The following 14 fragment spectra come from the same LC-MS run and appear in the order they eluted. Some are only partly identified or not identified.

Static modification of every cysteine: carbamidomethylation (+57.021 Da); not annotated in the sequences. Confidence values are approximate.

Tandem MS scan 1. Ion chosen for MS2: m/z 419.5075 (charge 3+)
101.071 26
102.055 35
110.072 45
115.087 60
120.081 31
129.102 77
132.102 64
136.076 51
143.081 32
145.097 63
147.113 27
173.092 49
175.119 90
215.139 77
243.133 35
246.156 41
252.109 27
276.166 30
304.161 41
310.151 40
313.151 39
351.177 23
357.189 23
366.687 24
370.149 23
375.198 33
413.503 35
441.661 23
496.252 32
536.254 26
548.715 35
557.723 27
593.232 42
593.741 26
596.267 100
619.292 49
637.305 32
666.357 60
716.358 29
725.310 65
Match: AAEAVASEDEAR + a calcium ion in place of two protons (+37.947 Da) (site open) (confidence 0.40); else other (confidence 0.60)
Marked peaks: 175.119 is y1, 246.156 is y2, 375.198 is y3, 557.723 is y10(2+), 143.081 is b2, 357.189 is y3-18, 548.715 is y10-18(2+), 115.087 is a2, 413.503 is p-18(3+), 102.055 is imm E

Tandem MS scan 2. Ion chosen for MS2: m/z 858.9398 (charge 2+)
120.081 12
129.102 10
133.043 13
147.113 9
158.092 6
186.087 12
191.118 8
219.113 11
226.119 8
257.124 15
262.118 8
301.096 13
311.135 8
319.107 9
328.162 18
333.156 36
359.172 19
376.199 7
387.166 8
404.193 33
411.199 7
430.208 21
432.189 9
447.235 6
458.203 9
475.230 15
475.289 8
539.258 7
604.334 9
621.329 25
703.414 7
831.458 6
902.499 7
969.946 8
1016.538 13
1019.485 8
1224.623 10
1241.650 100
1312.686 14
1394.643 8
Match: AFNAAPQNAQVESLQK as its M+1 isotope (confidence 0.99)
PTMs: none
Molecular formula: C74H118N22O25
Protein: Uncharacterized protein (GL50803_006464, A8B467)
Marked peaks: 147.113 is y1, 475.289 is y4, 604.334 is y5, 831.458 is y7, 902.499 is y8, 1016.538 is y9, 1241.650 is y11, 621.329 is y11(2+), 1312.686 is y12, 219.113 is b2, 333.156 is b3, 404.193 is b4, 475.230 is b5, 129.102 is y1-18, 1224.623 is y11-17, 387.166 is b4-17, 458.203 is b5-17, 191.118 is a2, 376.199 is a4, 447.235 is a5, 158.092 is int NA-28, 186.087 is int NA, 226.119 is int PQ, 257.124 is int NAA, 262.118 is int FN, 411.199 is int APQN, 539.258 is int PQNAQ, 120.081 is imm F

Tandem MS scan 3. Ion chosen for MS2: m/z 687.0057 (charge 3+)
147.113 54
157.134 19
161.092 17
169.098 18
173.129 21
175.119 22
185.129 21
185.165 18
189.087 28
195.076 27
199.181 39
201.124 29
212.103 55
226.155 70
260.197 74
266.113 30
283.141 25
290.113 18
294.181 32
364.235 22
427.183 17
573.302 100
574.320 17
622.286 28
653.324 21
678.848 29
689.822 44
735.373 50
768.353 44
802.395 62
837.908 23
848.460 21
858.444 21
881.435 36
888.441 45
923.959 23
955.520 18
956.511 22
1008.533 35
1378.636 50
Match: NPATAPKPGSECILCSDIK as its M+1 isotope (confidence 0.99)
PTMs: only the fixed ones
Molecular formula: C86H144N24O30S2
Protein: VSP (GL50803_00116477, A8BSC1)
Marked peaks: 147.113 is y1, 260.197 is y2, 622.286 is y5, 735.373 is y6, 848.460 is y7, 1378.636 is y12, 689.822 is y12(2+), 802.395 is y14(2+), 837.908 is y15(2+), 888.441 is y16(2+), 923.959 is y17(2+), 212.103 is b2, 283.141 is b3, 195.076 is b2-17, 266.113 is b3-17, 169.098 is int PA, 226.155 is int PK

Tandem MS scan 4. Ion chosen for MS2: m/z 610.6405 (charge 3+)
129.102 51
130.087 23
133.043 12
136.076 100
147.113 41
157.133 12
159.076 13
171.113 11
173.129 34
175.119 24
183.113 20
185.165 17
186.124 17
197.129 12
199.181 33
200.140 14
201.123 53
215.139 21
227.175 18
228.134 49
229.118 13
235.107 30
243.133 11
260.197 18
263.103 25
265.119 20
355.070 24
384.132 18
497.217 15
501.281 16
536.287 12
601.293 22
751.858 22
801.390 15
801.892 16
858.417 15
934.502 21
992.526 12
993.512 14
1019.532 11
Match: INVCGDVHGQFQDVIK as its M+1 isotope (confidence 0.90)
PTMs: only the fixed ones
Molecular formula: C79H125N23O25S
Protein: Serine/threonine-protein phosphatase (GL50803_0015214, A8B747)
Marked peaks: 147.113 is y1, 260.197 is y2, 934.502 is y8, 536.287 is y9(2+), 751.858 is y13(2+), 801.390 is y14(2+), 858.417 is y15(2+), 228.134 is b2, 129.102 is y1-18, 130.087 is y1-17, 200.140 is a2, 133.043 is imm C(cam), 801.892 is y14(2+)+i

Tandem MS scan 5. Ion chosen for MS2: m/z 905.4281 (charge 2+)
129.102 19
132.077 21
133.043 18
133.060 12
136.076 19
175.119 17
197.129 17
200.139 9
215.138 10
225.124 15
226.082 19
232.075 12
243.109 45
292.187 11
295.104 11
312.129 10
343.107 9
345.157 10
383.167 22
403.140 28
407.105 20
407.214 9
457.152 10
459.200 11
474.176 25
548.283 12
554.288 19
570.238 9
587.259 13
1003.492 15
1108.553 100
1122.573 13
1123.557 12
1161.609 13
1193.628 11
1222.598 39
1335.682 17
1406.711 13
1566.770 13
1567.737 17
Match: CMDLQSSNVVLSAEAGK as its M+1 isotope (confidence 0.60); else other (confidence 0.40)
Marked peaks: 1161.609 is y12, 407.105 is b3, 129.102 is y1-18, 133.043 is a1

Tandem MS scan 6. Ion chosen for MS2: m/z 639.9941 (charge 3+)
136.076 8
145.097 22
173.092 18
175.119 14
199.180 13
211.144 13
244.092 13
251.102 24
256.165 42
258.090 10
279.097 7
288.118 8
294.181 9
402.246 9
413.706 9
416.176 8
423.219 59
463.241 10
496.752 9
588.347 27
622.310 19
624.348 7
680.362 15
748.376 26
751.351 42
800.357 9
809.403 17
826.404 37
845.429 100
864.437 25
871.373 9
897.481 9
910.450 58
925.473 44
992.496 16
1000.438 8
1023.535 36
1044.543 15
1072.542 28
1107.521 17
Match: SDQRPLEVFPCSVINR as its M+1 isotope (confidence 0.90)
PTMs: only the fixed ones
Molecular formula: C82H133N25O26S
Marked peaks: 175.119 is y1, 402.246 is y3, 588.347 is y5, 748.376 is y6, 845.429 is y7, 423.219 is y7(2+), 992.496 is y8, 496.752 is y8(2+), 826.404 is b7, 413.706 is b7(2+), 925.473 is b8, 463.241 is b8(2+), 1072.542 is b9, 897.481 is a8, 1044.543 is a9, 211.144 is int PL, 244.092 is int DQ, 258.090 is int PC

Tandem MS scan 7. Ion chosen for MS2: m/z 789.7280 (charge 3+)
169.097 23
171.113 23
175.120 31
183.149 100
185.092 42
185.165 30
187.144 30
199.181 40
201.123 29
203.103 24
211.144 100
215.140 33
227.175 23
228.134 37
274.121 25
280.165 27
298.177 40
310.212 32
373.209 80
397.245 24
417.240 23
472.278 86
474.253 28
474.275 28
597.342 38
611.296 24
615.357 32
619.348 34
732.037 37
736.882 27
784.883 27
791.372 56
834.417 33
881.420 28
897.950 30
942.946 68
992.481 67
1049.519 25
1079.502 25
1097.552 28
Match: ATPLVTCLTCEQNKYLTPEK as its M+1 isotope (confidence 0.85); else other (confidence 0.15)
PTMs: only the fixed ones
Molecular formula: C102H168N26O34S2
Protein: VSP (GL50803_0041472, A8BBQ0)
Marked peaks: 373.209 is y3, 474.253 is y4, 942.946 is y15(2+), 992.481 is y16(2+), 1097.552 is y18(2+), 732.037 is y18(3+), 881.420 is b15-18(2+)

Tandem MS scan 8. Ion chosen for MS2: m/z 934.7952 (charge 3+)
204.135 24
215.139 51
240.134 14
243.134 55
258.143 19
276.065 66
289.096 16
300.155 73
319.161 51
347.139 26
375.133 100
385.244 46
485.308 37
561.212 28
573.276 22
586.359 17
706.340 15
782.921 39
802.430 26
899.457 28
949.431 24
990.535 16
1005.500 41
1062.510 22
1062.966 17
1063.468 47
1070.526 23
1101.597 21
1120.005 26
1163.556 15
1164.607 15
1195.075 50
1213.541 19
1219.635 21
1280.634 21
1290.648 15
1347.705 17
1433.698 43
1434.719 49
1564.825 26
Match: LEGISYEAQMDPTQHSLVSETPLQK as its M+1 isotope (confidence 0.90)
PTMs: none
Molecular formula: C121H193N31O43S
Protein: Cell division control protein CDC19 (GL50803_0017413, A8B8T1)
Marked peaks: 485.308 is y4, 586.359 is y5, 802.430 is y7, 1564.825 is y14, 782.921 is y14(2+), 1005.500 is y18(2+), 1195.075 is y21(2+), 243.134 is b2, 300.155 is b3, 258.143 is y2-17, 215.139 is a2, 375.133 is int QMD

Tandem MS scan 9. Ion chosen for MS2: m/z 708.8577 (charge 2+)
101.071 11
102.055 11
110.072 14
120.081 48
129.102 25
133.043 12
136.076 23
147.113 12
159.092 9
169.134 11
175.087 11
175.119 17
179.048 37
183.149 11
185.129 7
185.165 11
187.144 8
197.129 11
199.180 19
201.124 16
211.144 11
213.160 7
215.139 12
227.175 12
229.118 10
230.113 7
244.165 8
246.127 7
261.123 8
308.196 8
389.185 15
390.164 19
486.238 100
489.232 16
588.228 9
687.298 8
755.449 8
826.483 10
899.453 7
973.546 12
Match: IISEPYEVPPLC (confidence 0.75); else other (confidence 0.25)
Marked peaks: 179.048 is y1, 389.185 is y3, 486.238 is y4, 227.175 is b2, 199.180 is a2, 308.196 is int PPL, 390.164 is int EPY, 489.232 is int PYEV, 102.055 is imm E, 133.043 is imm C(cam), 136.076 is imm Y

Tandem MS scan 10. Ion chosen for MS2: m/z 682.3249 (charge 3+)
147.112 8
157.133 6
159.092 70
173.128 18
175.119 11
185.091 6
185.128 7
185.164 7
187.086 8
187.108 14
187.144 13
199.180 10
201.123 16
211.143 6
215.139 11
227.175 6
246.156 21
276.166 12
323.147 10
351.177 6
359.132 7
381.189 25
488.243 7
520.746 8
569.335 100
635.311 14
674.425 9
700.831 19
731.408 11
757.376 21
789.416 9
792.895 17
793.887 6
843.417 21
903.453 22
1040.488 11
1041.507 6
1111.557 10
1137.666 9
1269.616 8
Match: DGWTALMSAAHNGSEEIVR as its M+1 isotope (confidence 0.99)
PTMs: none
Molecular formula: C86H134N26O30S
Protein: Ankyrin repeat protein 1 (GL50803_0014434, A8B918)
Marked peaks: 175.119 is y1, 789.416 is y7, 903.453 is y8, 1111.557 is y10, 1269.616 is y12, 635.311 is y12(2+), 700.831 is y13(2+), 757.376 is y14(2+), 792.895 is y15(2+), 843.417 is y16(2+), 359.132 is b3, 323.147 is int AHN, 159.092 is imm W

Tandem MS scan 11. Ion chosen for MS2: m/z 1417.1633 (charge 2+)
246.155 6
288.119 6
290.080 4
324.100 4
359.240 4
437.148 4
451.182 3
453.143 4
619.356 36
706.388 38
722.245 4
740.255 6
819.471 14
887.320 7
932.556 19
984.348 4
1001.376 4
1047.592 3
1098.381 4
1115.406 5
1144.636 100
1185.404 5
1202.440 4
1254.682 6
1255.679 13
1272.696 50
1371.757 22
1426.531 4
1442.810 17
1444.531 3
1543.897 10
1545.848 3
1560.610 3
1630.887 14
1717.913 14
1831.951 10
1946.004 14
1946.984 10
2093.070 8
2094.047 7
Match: TGEYCEFNNSSTAVQPDLLSPYLAR as its M+1 isotope (confidence 0.99)
PTMs: only the fixed ones
Molecular formula: C123H186N32O43S
Protein: Kinase, NEK (GL50803_0015409, A8BH19)
Marked peaks: 246.155 is y2, 359.240 is y3, 619.356 is y5, 706.388 is y6, 819.471 is y7, 932.556 is y8, 1047.592 is y9, 1144.636 is y10, 1272.696 is y11, 1371.757 is y12, 1442.810 is y13, 1630.887 is y15, 1717.913 is y16, 1831.951 is y17, 1946.004 is y18, 2093.070 is y19, 288.119 is b3, 451.182 is b4, 740.255 is b6, 887.320 is b7, 1001.376 is b8, 1115.406 is b9, 1202.440 is b10, 1560.610 is b14, 1254.682 is y11-18, 1255.679 is y11-17, 722.245 is b6-18, 984.348 is b8-17, 1098.381 is b9-17, 1185.404 is b10-17, 1444.531 is b13-17, 290.080 is int CE, 324.100 is int YC, 437.148 is int CEF, 453.143 is int EYC

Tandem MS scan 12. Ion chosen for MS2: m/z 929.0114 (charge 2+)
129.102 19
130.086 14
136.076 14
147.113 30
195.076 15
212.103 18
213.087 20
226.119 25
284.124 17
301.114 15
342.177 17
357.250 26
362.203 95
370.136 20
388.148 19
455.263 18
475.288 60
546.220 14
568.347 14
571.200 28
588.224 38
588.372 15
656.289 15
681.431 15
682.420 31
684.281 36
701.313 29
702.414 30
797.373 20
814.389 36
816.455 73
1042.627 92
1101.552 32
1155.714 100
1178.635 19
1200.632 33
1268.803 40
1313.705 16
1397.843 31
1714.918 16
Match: ADNSAEILLLNNIISQK as its M+1 isotope (confidence 0.99)
PTMs: none
Molecular formula: C80H138N22O28
Protein: Coiled-coil protein (GL50803_0015591, A0A644F565)
Marked peaks: 147.113 is y1, 362.203 is y3, 475.288 is y4, 588.372 is y5, 702.414 is y6, 816.455 is y7, 1042.627 is y9, 1155.714 is y10, 1268.803 is y11, 1397.843 is y12, 301.114 is b3, 388.148 is b4, 588.224 is b6, 701.313 is b7, 814.389 is b8, 129.102 is y1-18, 130.086 is y1-17, 370.136 is b4-18, 571.200 is b6-17, 684.281 is b7-17, 797.373 is b8-17, 342.177 is int LNN, 455.263 is int LLNN

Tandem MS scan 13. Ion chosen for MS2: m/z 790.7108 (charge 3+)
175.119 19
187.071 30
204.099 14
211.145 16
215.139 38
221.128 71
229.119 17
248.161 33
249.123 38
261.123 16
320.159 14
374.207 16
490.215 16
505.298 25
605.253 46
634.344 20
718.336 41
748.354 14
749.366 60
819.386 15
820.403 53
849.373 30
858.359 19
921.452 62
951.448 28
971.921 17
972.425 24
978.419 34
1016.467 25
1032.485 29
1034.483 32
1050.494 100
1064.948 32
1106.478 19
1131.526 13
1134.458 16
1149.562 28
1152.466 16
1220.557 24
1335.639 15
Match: TFAGLEEASQWVETADESAVTK as its M+1 isotope (confidence 0.99)
PTMs: none
Molecular formula: C103H157N25O39
Protein: Uncharacterized protein (GL50803_00137753, A8BYT7)
Marked peaks: 248.161 is y2, 505.298 is y5, 634.344 is y6, 749.366 is y7, 820.403 is y8, 921.452 is y9, 1050.494 is y10, 1149.562 is y11, 1335.639 is y12, 249.123 is b2, 320.159 is b3, 748.354 is b7, 819.386 is b8, 1034.483 is b10, 1220.557 is b11, 1032.485 is y10-18, 1016.467 is b10-18, 221.128 is a2, 187.071 is int AD, 229.119 is int VE

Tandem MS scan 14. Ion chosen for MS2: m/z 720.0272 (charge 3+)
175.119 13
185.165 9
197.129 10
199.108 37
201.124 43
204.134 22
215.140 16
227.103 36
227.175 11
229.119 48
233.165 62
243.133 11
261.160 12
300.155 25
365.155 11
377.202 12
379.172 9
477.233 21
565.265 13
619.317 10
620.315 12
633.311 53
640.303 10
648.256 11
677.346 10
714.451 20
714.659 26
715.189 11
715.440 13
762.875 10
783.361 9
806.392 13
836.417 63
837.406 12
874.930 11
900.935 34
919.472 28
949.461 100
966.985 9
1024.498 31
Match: FIPEFSVELEALQQQTEK + a sodium ion in place of a proton (+21.982 Da) (site open) (confidence 0.30); else other (confidence 0.70)
Marked peaks: 377.202 is y3, 633.311 is y5, 762.875 is y13(2+), 836.417 is y14(2+), 900.935 is y15(2+), 261.160 is b2, 949.461 is b8, 233.165 is a2

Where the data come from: Species: Giardia lamblia ATCC 50803. Sample details: material: trophozoite cells; medium: TYI-S-33; strain: WB-C6; genotype: parental, metronidazole sensitive. Proteins were subjected to digestion with trypsin. Precursors were fragmented using HCD; instrument: Q Exactive Plus.